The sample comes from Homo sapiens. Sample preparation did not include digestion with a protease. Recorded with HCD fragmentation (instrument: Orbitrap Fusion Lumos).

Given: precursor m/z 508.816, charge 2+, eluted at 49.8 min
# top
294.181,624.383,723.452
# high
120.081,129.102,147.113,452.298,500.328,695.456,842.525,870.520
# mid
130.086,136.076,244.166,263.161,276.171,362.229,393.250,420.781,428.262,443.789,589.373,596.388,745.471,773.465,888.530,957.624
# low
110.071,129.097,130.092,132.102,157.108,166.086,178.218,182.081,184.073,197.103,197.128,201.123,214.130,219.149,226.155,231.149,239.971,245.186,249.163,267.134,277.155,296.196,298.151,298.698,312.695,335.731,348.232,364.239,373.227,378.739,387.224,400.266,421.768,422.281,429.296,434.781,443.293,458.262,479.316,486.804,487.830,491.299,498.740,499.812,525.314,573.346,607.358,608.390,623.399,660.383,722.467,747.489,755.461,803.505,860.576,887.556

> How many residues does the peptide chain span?
Peptide length = 9 residues.

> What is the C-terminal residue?
Lysine (K).

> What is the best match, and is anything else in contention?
{"GRTIPVVFK": "99%"}

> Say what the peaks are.
147.113 [y1] | 294.181 [y2] | 393.250 [y3] | 589.373 [y5] | 803.505 [y7] | 214.130 [b2] | 428.262 [b4] | 525.314 [b5] | 263.161 [b5^2] | 624.383 [b6] | 312.695 [b6^2] | 723.452 [b7] | 362.229 [b7^2] | 870.520 [b8] | 129.102 [y1-H2O] | 130.086 [y1-NH3] | 276.171 [y2-H2O] | 277.155 [y2-NH3] | 197.103 [b2-NH3] | 298.151 [b3-NH3] | 607.358 [b6-NH3] | 400.266 [a4] | 596.388 [a6] | 695.456 [a7] | 842.525 [a8] | 499.812 [p-H2O^2] | 197.128 [int PV] | 296.196 [int PVV] | 120.081 [F immonium]

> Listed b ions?
b2, b4, b5, b6, b7 and b8.